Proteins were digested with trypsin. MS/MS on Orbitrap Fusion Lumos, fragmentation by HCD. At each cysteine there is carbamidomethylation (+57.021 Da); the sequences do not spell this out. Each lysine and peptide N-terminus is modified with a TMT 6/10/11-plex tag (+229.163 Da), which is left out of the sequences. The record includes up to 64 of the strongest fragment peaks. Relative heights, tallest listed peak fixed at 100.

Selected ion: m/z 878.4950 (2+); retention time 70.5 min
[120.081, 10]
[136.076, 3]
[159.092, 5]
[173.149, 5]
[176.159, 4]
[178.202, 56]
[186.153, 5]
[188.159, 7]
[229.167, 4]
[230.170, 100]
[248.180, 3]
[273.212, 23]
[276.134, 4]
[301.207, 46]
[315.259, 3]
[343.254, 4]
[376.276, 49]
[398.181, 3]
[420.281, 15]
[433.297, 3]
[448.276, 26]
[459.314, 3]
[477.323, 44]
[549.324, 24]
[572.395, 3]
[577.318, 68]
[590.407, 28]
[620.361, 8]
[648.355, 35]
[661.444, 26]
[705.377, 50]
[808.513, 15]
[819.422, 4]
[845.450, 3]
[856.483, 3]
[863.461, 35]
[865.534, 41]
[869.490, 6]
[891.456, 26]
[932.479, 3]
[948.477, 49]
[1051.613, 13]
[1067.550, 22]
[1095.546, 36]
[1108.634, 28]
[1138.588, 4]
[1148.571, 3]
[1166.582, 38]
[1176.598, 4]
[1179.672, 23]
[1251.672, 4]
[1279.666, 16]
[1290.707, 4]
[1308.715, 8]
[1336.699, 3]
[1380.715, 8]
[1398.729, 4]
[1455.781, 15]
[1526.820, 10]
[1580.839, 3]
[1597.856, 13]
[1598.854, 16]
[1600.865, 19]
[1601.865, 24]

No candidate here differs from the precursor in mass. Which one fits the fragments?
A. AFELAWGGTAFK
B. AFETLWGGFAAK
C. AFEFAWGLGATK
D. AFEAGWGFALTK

D, AFEAGWGFALTK. How many b and y ions match? 8 for A, 8 for B, 10 for C and 22 for D.

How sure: 99%
Peak assignments: tag ion (230.170), b3 (577.318), b5 (705.377), b7 (948.477), y1 (376.276), b1 (301.207), y2 (477.323), y6 (865.534), b9 (1166.582), b8 (1095.546), a6 (863.461), b4 (648.355), y3 (590.407), y8 (1108.634), b2 (448.276), b6 (891.456), y4 (661.444), a3 (549.324), a1 (273.212), y9 (1179.672), a8 (1067.550), b10 (1279.666), y11 (1455.781), a2 (420.281), y5 (808.513), y7 (1051.613), Imm-F (120.081), a4 (620.361), y10 (1308.715), b11 (1380.715), parent-H2O^2+ (869.490), Imm-W (159.092), a9 (1138.588), a10 (1251.672), internal GFA (276.134), y10-H2O (1290.707), y2-H2O (459.314), b9-H2O (1148.571), y3-H2O (572.395)